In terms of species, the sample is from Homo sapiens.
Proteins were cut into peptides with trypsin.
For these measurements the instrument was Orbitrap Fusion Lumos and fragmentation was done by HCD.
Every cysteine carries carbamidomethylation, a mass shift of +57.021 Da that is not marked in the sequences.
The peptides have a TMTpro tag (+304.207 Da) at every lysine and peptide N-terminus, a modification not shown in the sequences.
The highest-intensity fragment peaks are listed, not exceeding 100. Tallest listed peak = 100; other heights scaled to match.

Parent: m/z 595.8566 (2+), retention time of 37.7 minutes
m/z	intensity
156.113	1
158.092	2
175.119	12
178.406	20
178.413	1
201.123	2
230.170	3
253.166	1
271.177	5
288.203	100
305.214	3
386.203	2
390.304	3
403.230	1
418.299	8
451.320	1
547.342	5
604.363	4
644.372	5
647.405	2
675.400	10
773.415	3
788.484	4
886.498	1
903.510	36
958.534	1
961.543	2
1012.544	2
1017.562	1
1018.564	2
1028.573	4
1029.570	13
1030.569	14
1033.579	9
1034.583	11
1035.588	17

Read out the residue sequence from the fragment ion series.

The uncharged mass of the precursor at m/z 595.8566 (2+) is 1189.699 Da.

y-ion ladder, read starting at the C-terminus, from H2O plus a proton (19.018):
y1 175.119: +156.101 = R
y2 288.203: +113.084 = L/I
y3 403.230: +115.027 = D
y(n) 644.372: +241.142 = possibly L/I + Q
y(n) 773.415: +129.043 = E
Last y ion to whole peptide (MH+): 417.29 = L/I with the terminal +304.21

b ladder, read from the N-terminal end, beginning with a proton (1.007):
b1 418.299: +417.292 = L/I with the terminal +304.21
b2 547.342: +129.043 = E
b3 604.363: +57.021 = G
b4 675.400: +71.037 = A
b5 788.484: +113.084 = L/I
b6 903.510: +115.026 = D
Last b ion to MH+ minus water: 269.19 = possibly L/I + R

The match is IEGAIDIR (calculated mass 1189.699 Da). Telling L from I takes more than these masses.

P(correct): 99%
Fragment assignments: y1-NH3 = 158.092, y1 = 175.119, y2-NH3 = 271.177, y2 = 288.203, whole tag = 305.214, y3-NH3 = 386.203, a1 = 390.304, y3 = 403.230, b1 = 418.299, b2 = 547.342, b3 = 604.363, y6 = 644.372, a4 = 647.405, b4 = 675.400, y7 = 773.415, b5 = 788.484, b6 = 903.510